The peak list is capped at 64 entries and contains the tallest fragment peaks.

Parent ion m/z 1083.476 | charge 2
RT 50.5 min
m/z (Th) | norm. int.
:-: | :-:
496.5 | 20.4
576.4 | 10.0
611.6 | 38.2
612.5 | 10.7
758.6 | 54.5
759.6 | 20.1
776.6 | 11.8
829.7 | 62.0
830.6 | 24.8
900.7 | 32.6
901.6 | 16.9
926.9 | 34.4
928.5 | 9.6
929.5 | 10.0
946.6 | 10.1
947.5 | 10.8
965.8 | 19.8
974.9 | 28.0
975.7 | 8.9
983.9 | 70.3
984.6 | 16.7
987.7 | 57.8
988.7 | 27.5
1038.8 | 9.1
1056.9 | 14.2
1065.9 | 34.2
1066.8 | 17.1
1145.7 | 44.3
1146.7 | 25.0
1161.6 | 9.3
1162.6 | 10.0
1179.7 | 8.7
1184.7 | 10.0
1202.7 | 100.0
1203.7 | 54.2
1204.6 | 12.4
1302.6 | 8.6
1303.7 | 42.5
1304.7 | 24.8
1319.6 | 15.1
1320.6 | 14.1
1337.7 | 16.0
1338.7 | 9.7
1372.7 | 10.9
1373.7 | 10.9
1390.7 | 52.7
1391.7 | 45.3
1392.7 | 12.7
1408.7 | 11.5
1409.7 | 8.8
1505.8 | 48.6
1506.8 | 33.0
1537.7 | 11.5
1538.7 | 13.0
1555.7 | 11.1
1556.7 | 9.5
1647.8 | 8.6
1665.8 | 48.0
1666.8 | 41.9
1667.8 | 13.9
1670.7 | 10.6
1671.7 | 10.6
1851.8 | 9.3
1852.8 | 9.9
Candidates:
- TVNWC(cam)DSTGGTSAAFDFTTK (99%)
Modified residues: carbamidomethylation on C5
Intensity explained: 84%
Taxon: Chlamydomonas reinhardtii
Order not shown by the fragments: T1-V2, G10-T11, F17-K20
Explained peaks: 496.5: y4; 611.6: y5; 612.5: y5 13C; 758.6: y6; 759.6: y6 13C; 776.6: b6; 829.7: y7; 830.6: y7 13C; 900.7: y8; 901.6: y8 13C; 926.9: y17^2+; 946.6: b8-18; 947.5: b8-17; 983.9: y18^2+; 987.7: y9; 988.7: y9 13C; 1145.7: y11; 1146.7: y11 13C; 1161.6: b11-18; 1162.6: b11-17; 1179.7: b11; 1184.7: y12-18; 1202.7: y12; 1203.7: y12 13C; 1303.7: y13; 1304.7: y13 13C; 1319.6: b13-18; 1320.6: b13-18 13C; 1337.7: b13; 1338.7: b13 13C; 1390.7: y14; 1391.7: y14 13C; 1408.7: b14; 1409.7: b14 13C; 1505.8: y15; 1506.8: y15 13C; 1537.7: b15-18; 1538.7: b15-17; 1555.7: b15; 1556.7: b15 13C; 1647.8: y16-18; 1665.8: y16; 1666.8: y16 13C; 1670.7: b16; 1671.7: b16 13C; 1851.8: y17; 1852.8: y17 13C

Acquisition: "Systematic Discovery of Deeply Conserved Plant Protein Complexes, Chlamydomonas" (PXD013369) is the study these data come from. Organism of origin: Chlamydomonas reinhardtii. Recorded for this sample: run type: fraction series; material: whole cells; fraction: 50. Cleaved with trypsin. Spectra were acquired by CID fragmentation. Fragments were measured at unit resolution, so match them within 0.5 m/z.